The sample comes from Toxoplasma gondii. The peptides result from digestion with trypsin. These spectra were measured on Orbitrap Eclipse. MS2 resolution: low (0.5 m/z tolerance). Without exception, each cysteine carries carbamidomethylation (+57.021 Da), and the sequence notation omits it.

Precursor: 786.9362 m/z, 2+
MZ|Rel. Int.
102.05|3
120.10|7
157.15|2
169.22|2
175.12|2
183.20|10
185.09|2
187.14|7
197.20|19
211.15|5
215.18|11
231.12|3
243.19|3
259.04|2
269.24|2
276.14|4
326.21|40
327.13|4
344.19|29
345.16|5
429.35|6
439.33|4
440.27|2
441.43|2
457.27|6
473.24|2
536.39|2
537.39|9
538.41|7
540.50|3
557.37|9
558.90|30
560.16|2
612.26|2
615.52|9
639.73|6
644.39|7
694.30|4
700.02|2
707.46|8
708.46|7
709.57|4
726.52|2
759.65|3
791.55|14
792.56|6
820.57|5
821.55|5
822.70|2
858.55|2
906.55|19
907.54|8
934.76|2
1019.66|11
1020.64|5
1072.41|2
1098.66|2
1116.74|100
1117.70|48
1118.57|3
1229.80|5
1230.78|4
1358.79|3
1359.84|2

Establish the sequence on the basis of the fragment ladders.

The uncharged mass of the precursor at m/z 786.9362 (2+) is 1571.858 Da.

y ladder, read from the C-terminal end, beginning with water plus a proton (19.018):
y1 175.12: +156.10 = R
y2 276.14: +101.02 = T
y? 557.37: +281.23 = unidentified residues
y? 644.39: +87.02 = S
y? 791.55: +147.16 = F
y? 906.55: +115.00 = D
y? 1019.66: +113.11 = L/I
y? 1116.74: +97.08 = P
y? 1229.80: +113.06 = L/I
y? 1358.79: +128.99 = E
Delta mass, final y ion to intact peptide (MH+): 214.08 = a gap that could be D + V, or L/I + T

b series | from N-terminus | start H+ (1.007):
b2 215.18: +214.17 = a gap that could be D + V, or L/I + T
b3 344.19: +129.01 = E
b4 457.27: +113.08 = L/I

From these steps alone: <214.17>ELPLDFS<281.23>TR. I and L are not distinguished.

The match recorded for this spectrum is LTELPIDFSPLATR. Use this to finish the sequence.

The gap of 214.17 is LT, calculated 214.132.
The gap of 281.23 is PLA, calculated 281.174.
Calculated mass 1571.856 Da; observed 1571.858 Da.

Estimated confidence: very high, 99%
What each peak is:
y10 1116.74
y10 M+1 1117.70
b3-H2O 326.21
y10^2 558.90
b3 344.19
b2-H2O 197.20
y8 906.55
y7 791.55
y9 1019.66
b2 215.18
y11^2 615.52
y5 557.37
b5-NH3 537.39
y8 M+1 907.54
y6 644.39
a2 187.14
F immonium 120.10
y7 M+1 792.56
a4 429.35
b4 457.27
y11 1229.80
y9 M+1 1020.64
y11 M+1 1230.78
b4-H2O 439.33
y2 276.14
y12 1358.79
y1 175.12
y1-H2O 157.15
y10-H2O 1098.66
b5-H2O 536.39
y12 M+1 1359.84